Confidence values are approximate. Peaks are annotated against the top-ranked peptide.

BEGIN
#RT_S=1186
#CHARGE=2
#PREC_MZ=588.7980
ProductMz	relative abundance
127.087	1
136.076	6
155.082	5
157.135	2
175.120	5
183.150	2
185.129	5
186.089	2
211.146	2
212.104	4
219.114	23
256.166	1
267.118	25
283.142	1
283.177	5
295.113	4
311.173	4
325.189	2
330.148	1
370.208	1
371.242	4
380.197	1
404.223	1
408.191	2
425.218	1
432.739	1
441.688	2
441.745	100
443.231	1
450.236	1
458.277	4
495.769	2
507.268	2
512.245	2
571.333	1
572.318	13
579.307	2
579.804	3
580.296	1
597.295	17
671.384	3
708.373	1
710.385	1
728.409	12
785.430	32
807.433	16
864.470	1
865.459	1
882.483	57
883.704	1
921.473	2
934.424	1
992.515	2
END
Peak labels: 175.120: y1; 371.242: y3; 458.277: y4; 572.318: y5; 671.384: y6; 728.409: y7; 785.430: y8; 882.483: y9; 441.745: y9^2+; 507.268: y10^2+; 295.113: b2; 864.470: y9-H2O; 865.459: y9-NH3; 432.739: y9-H2O^2+; 267.118: a2; 127.087: int(PG-CO); 155.082: int(PG); 212.104: int(PGG); 311.173: int(PGGV); 425.218: int(PGGVN); 512.245: int(PGGVNS); 136.076: imm Y
Best match: YMPGGVNSPVR
Confidence: firm
Modified residues: none
Monoisotopic mass: 1175.5757 Da
Precursor error: +4.9 ppm
Share of listed intensity explained: 73%
Bond coverage: 9 of 10
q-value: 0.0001
Observed mass: 1175.581 Da
Residues the ladder does not order: P9-V10
Probable second peptide in the scan: LAANPIPGMHR, 2+, precursor 588.82. Ions: 185.129: b2; 256.166: b3; 370.208: b4; 597.295: y5; 710.385: y6; 807.433: y7; 921.473: y8; 992.515: y9

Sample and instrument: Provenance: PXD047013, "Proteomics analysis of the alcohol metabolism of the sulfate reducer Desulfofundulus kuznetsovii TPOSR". Sample organism: Desulfofundulus sp. TPOSR. Recorded for this sample: strain: TPOSR (DSM 110707); genome: GCF_011393055.1; material: cells; treatment: lactate (20 mM) as electron donor; time: mid-exponential phase. The peptides result from digestion with trypsin. Data were collected with HCD fragmentation on Orbitrap Exploris 480.